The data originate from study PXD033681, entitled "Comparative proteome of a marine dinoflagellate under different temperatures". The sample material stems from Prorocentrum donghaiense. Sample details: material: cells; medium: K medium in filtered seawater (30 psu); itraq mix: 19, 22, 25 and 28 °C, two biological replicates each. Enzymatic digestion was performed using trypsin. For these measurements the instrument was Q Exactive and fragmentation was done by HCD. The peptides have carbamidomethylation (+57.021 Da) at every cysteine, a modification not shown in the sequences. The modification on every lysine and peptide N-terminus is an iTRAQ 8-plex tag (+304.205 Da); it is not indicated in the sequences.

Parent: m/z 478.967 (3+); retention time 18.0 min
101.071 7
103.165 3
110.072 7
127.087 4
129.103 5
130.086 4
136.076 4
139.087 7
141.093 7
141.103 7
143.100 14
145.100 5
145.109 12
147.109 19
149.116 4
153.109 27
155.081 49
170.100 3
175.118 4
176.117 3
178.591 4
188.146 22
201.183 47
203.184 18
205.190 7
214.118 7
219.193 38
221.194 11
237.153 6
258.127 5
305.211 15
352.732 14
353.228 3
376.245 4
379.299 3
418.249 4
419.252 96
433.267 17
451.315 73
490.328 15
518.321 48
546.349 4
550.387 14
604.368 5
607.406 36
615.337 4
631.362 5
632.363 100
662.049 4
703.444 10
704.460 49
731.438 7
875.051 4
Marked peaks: y1+ +K = 451.315 | y2+ +V = 550.387 | y3+ +G = 607.406 | y4+ +P = 704.460 | y4++ = 352.732 | b1+ +N = 419.252 | b2+ +V = 518.321 | b3+ +N = 632.363 | b4+ +V = 731.438 | b3-NH3+ = 615.337 | a2+ = 490.328 | a3+ = 604.368 | int. PG-CO = 127.087 | int. PG = 155.081 | int. VN = 214.118 | whole tag = 305.211
Candidate sequences:
- NVNVPGVK (99%)
Mods: only the fixed ones; Chemical formula: C50[13C]14H111N17[15N]2O17; Share of listed intensity explained: 60%; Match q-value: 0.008; Order taken from the database: none